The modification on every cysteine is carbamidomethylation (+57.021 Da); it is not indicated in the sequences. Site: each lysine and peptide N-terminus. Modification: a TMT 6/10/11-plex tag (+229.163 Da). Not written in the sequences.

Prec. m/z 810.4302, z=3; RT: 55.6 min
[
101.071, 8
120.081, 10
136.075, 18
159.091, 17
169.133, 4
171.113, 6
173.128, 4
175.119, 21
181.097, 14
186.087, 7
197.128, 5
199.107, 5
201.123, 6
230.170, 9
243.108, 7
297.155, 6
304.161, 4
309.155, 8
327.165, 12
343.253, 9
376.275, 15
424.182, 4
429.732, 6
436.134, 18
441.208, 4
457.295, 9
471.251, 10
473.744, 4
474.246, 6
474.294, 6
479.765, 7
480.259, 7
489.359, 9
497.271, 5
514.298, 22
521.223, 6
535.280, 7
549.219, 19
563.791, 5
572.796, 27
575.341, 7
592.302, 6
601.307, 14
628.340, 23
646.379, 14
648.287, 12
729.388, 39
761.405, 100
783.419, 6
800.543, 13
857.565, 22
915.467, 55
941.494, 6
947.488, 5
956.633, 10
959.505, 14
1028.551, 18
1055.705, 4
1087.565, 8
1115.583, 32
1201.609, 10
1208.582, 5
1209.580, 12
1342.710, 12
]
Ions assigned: y1 +R at 175.119; y2 +E at 304.161; y4 +PL at 514.298; y5 +N at 628.340; y6 +T at 729.388; y7 +W at 915.467; y8 +L at 1028.551; y9 +S at 1115.583; y12 +GGL at 1342.710; b1 +I at 343.253; b2 +M at 474.294; b3 +T at 575.341; b4 +A at 646.379; b5 +D at 761.405; b7 +PT at 959.505; b8 +Q at 1087.565; b10 +GG at 1201.609; y4-NH3 at 497.271; b7-H2O at 941.494; int(GL) at 171.113; int(LS-CO) at 173.128; int(PT-H2O) at 181.097; int(QG) at 186.087; int(PT) at 199.107; int(LS) at 201.123; int(QGG) at 243.108; int(PTQ-H2O) at 309.155; int(PTQ) at 327.165; int(PTQGG) at 441.208; Q immonium at 101.071; W immonium at 159.091; intact tag at 230.170
Match: IMTADPTQGGLSLWTNPLER
Confidence: secure
PTMs: only the fixed ones | Chemical formula: C104[13C]4H174N27[15N]O33S | Precursor error: +2.6 ppm | Matched intensity: 62% | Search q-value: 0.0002 | Order not shown by the fragments: P6-T7, P17-L18

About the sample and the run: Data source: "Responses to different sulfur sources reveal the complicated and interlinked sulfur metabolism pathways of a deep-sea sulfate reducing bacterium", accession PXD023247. The biological material was derived from Oceanidesulfovibrio marinus. Conditions of this sample: run type: fraction series; strain: CS1; material: cells. Proteins were proteolysed with trypsin. Acquired on Q Exactive Plus with HCD.